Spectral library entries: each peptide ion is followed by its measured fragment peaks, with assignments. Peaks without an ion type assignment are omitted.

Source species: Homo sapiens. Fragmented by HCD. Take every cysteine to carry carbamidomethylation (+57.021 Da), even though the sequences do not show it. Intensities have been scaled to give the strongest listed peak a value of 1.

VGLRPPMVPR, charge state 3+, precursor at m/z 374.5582
104.053   0.02 M immonium
112.087   0.04 R-NH3 immonium
129.102   0.07 a2+
143.118   0.04 int(GL-CO)
157.097   0.02 b2+
157.109   0.02 y1-H2O+
158.092   0.03 y1-NH3+
171.113   0.03 int(GL)
175.119   0.11 y1+
253.166   0.03 b5-H2O++
255.145   0.08 y2-NH3+
262.171   0.02 b5++
270.192   0.02 int(LR)
272.172   0.09 y2+
300.171   0.02 y5++
327.215   0.10 int(GLR)
348.697   0.07 y6++
371.240   0.02 y3+
418.234   0.02 y7-NH3++
426.747   0.03 y7++
483.290   0.08 y8++
502.281   0.02 y4+
511.801   1.00 y9++
599.334   0.04 y5+
696.387   0.20 y6+
723.435   0.04 a7+
751.427   0.06 b7+
Posterior probability: 99%

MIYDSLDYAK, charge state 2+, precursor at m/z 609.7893
104.053   0.14 M immonium
129.103   0.09 y1-H2O+
130.087   0.03 y1-NH3+
136.076   0.15 Y immonium
147.113   0.05 y1+
200.139   0.02 y2-H2O+
201.124   0.01 y2-NH3+
217.137   1.00 a2+
218.151   0.04 y2+
245.132   0.14 b2+
251.103   0.02 int(YD-CO)
279.098   0.04 int(YD)
298.140   0.01 int(DSL-H2O)
316.151   0.04 int(DSL)
348.119   0.02 int(YDS-H2O)
350.135   0.02 int(DYA)
366.130   0.04 int(YDS)
381.214   0.13 y3+
392.182   0.02 int(IYD)
431.178   0.04 int(DSLD)
479.213   0.02 y4-NH3+
496.241   0.09 y4+
592.299   0.02 y5-NH3+
696.357   0.15 y6+
811.384   0.16 y7+
956.435   0.02 y8-H2O+
974.447   0.51 y8+
1087.531   0.06 y9+
Posterior probability: 99%

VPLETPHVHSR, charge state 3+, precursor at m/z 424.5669
110.072   0.24 H immonium
169.134   0.30 a2+
175.119   0.30 y1+
183.149   1.00 int(PL-CO)
197.129   0.23 b2+
211.144   0.42 int(PL)
215.139   0.15 int(LE-CO)
235.120   0.17 int(PH)
237.134   0.07 int(HV)
243.134   0.25 int(LE)
262.151   0.30 y2+
318.170   0.07 y5++
340.187   0.21 int(PLE)
344.182   0.10 int(LET)
366.698   0.21 y6++
391.544   0.14 y10+++
399.210   0.82 y3+
417.220   0.09 y7++
441.234   0.18 int(PLET)
472.739   0.18 y8-H2O++
481.743   0.13 y8++
498.278   0.57 y4+
529.281   0.07 y9-H2O++
538.286   0.38 y9++
586.812   0.21 y10++
635.338   0.18 y5+
732.390   0.68 y6+
833.437   0.21 y7+
962.479   0.13 y8+
Posterior probability: 99%

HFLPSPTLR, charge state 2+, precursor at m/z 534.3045
110.072   0.41 H immonium
120.081   0.02 F immonium
175.120   0.08 y1+
257.141   0.38 a2+
285.136   1.00 b2+
380.210   0.80 b3-H2O+
398.220   0.16 b3+
469.279   0.02 y4-NH3+
486.306   0.03 y4+
573.338   0.03 y5+
652.382   0.02 y6-H2O+
670.391   0.99 y6+
766.451   0.02 y7-NH3+
783.476   0.77 y7+
930.545   0.28 y8+
Posterior probability: 99%